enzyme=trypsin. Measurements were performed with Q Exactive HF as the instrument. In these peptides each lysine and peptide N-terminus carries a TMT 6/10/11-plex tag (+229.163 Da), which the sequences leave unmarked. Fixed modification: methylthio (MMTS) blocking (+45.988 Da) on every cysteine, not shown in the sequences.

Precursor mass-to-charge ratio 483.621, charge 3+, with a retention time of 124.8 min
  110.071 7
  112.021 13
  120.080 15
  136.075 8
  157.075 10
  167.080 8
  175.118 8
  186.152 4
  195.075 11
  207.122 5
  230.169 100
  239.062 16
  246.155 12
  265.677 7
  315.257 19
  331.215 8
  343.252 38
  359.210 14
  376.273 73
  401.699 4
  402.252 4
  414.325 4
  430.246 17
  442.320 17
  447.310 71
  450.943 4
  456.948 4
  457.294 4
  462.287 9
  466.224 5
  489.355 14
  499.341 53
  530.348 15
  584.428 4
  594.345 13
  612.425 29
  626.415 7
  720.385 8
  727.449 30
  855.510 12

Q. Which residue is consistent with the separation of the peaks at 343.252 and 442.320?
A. Observed 99.068, residue mass 99.068, matched to valine (V).

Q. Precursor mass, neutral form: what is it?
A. Computed: 1447.841 Da. Method: (m/z − 1.00728) × 3.

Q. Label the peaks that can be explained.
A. 376.273 [y1], 447.310 [y2], 594.345 [y3], 343.252 [b1], 442.320 [b2], 499.341 [b3], 612.425 [b4], 727.449 [b5], 855.510 [b6], 530.348 [y3-CH4SO], 315.257 [a1], 414.325 [a2], 584.428 [a4], 462.287 [precursor-CH4SO^3], 230.169 [intact tag]

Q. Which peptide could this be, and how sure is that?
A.
  IVGLDQM[Oxidation]AK	high, 99%

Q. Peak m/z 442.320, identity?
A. Ion b2 is the peak at m/z 442.320: the first 2 residues (IV), charge 1+.

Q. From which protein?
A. Myosin-11 (Myh11, O08638, Mus musculus), residues 625 to 633; number of other genes with the same peptide: 2.

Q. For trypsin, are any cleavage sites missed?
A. There are none.